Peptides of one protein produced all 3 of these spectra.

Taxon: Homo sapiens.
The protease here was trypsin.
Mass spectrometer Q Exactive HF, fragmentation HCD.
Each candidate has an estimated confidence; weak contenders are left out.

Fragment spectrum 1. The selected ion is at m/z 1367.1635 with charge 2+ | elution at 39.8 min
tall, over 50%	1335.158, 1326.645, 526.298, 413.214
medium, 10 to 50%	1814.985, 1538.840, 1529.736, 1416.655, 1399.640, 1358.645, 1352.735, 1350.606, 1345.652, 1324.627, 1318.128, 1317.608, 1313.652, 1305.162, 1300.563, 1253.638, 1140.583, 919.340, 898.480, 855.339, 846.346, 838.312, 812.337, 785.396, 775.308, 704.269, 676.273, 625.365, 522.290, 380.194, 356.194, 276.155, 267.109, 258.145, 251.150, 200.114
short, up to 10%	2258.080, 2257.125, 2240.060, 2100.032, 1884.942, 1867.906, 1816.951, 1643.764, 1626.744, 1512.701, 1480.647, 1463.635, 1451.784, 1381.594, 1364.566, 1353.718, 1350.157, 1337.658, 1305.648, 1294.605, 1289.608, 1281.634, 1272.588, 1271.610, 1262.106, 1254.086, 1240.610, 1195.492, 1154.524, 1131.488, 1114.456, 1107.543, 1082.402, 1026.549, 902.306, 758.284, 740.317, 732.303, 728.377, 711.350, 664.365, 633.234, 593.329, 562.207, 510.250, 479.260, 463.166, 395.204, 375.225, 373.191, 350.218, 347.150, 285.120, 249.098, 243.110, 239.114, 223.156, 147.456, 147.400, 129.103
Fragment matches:
y2+ +EK 276.155
y3+ +H 413.214
y4+ +L 526.298
y5+ +V 625.365
y6+ +C[Carbamidomethyl] 785.396
y7+ +L 898.480
y8+ +Q 1026.549
y9+ +N 1140.583
y11+ +VL 1352.735
y13+ +SV 1538.840
y15+ +YL 1814.985
b1+ +[Carbamyl]-R 200.114
b2+ +M[Oxidation] 347.150
b7+ 919.340
b8+ +Y 1082.402
b9+ +L 1195.492
b11+ +SV 1381.594
b12+ +V 1480.647
y1-H2O+ 129.103
y2-H2O+ 258.145
y3-H2O+ 395.204
b6-CH4SO+ 740.317
b7-CH4SO+ 855.339
b7-NH3+ 902.306
b9-CH4SO+ 1131.488
b11-NH3+ 1364.566
b12-CH4SO+ 1416.655
b12-NH3+ 1463.635
b13-CH4SO+ 1529.736
p-CH4SO++ 1335.158
p-NH3++ 1358.645
internal-VLH 350.218
internal-LNQ 356.194
internal-LC[Carbamidomethyl]V 373.191
internal-LHE 380.194
internal-VLHE 479.260
internal-C[Carbamidomethyl]VLH 510.250
Peptide: [Carbamyl]-RM[Oxidation]PC[Carbamidomethyl]AEDYLSVVLNQLC[Carbamidomethyl]VLHEK
Est. probability: 90%

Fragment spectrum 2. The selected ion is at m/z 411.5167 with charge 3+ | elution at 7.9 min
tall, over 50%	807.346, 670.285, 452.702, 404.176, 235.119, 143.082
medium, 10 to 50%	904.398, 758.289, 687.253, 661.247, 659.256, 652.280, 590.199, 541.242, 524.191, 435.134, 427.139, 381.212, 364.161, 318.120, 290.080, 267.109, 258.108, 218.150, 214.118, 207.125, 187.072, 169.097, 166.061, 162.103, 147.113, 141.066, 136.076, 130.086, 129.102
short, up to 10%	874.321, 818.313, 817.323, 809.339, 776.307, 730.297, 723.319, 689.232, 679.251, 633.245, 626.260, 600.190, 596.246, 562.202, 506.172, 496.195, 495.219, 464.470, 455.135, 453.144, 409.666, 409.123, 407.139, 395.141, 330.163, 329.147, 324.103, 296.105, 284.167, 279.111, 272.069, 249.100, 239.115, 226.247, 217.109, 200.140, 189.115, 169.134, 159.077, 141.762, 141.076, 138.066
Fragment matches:
y1+ +K 147.113
y2+ +A 218.150
y3+ +Y 381.212
y4+ +C[Carbamidomethyl] 541.242
y5+ +E 670.285
y6+ +H 807.346
y6++ 404.176
y7+ +P 904.398
y7++ 452.702
y9+++ +AD 364.161
b2+ +AA 143.082
b3+ +A 214.118
b4+ +D 329.147
y1-H2O+ 129.102
y1-NH3+ 130.086
y2-H2O+ 200.140
y5-H2O+ 652.280
internal-AD-CO 159.077
internal-AD 187.072
internal-PH-CO 207.125
internal-PH 235.119
internal-HE-CO 239.115
internal-HE-H2O 249.100
internal-AAD 258.108
internal-HE 267.109
internal-EC[Carbamidomethyl]-H2O 272.069
internal-EC[Carbamidomethyl] 290.080
internal-C[Carbamidomethyl]Y-CO 296.105
internal-C[Carbamidomethyl]Y 324.103
internal-C[Carbamidomethyl]YA 395.141
internal-HEC[Carbamidomethyl] 427.139
internal-EC[Carbamidomethyl]Y-H2O 435.134
internal-EC[Carbamidomethyl]Y 453.144
internal-PHEC[Carbamidomethyl] 524.191
internal-HEC[Carbamidomethyl]Y 590.199
internal-PHEC[Carbamidomethyl]Y 687.253
internal-PHEC[Carbamidomethyl]YA 758.289
imm(Y) 136.076
Peptide: AAADPHEC[Carbamidomethyl]YAK
Est. probability: 99%

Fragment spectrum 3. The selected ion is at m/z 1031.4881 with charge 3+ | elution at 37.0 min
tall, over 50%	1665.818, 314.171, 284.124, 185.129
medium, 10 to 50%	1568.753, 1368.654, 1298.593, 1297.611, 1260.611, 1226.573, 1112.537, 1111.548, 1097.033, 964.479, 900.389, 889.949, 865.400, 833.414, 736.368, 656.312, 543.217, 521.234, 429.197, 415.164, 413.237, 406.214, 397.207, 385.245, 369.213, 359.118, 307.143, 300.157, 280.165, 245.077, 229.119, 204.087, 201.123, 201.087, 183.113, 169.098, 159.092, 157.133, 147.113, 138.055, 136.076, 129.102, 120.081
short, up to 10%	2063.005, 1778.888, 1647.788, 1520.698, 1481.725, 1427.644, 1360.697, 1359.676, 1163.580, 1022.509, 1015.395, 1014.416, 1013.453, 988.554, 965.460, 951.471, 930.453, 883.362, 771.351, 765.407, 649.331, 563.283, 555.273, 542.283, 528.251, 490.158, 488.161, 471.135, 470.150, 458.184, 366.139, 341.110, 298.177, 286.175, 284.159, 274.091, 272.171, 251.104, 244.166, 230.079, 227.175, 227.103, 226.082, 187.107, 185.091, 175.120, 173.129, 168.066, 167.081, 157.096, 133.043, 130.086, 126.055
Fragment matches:
y1+ +K 147.113
y2+ +C[Carbamidomethyl] 307.143
y3+ +V 406.214
y4+ +D 521.234
y5+ +K 649.331
y6+ +S 736.368
y7+ +E 865.400
y8+ +V 964.479
y9+ +F 1111.548
y10+ +D 1226.573
y11+ +A 1297.611
y12+ +A 1368.654
y13+ +L 1481.725
y14+ +S 1568.753
y15+ +P 1665.818
y15++ 833.414
y16+ +L 1778.888
y16++ 889.949
y20++ 1097.033
b2+ +IA 185.129
b3+ +E 314.171
b4+ +V 413.237
b5+ +E 542.283
b6+ +N 656.312
b7+ +D 771.351
b8+ +E 900.389
b13+ 1427.644
y1-H2O+ 129.102
y1-NH3+ 130.086
y15-H2O+ 1647.788
y19-H2O++ 1022.509
b8-NH3+ 883.362
b9-NH3+ 1014.416
a2+ 157.133
a3+ 286.175
a4+ 385.245
internal-PS-CO 157.096
internal-PS-H2O 167.081
internal-PA 169.098
internal-SL-CO 173.129
internal-SL-H2O 183.113
internal-PS 185.091
internal-AE 201.087
internal-SL 201.123
internal-EV 229.119
internal-ND 230.079
internal-DE 245.077
internal-LPS-H2O 280.165
internal-PAD 284.124
internal-LPS 298.177
internal-AEV 300.157
internal-END-H2O 341.110
internal-END 359.118
internal-PSLA 369.213
internal-PADL 397.207
internal-MPAD 415.164
internal-AEVE 429.197
internal-ENDE 488.161
internal-NDEM 490.158
internal-PSLAAD 555.273
imm(F) 120.081
imm(C(cam)) 133.043
Peptide: IAEVENDEMPADLPSLAADFVESKDVC[Carbamidomethyl]K
Est. probability: 99%

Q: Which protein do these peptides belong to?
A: Albumin (ALB, P02768).

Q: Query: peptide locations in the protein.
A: IAEVENDEMPADLPSLAADFVESKDVCK (314-341), AAADPHECYAK (386-396), RMPCAEDYLSVVLNQLCVLHEK (469-490).

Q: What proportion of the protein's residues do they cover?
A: They account for 61 of the protein's 609 residues (10%).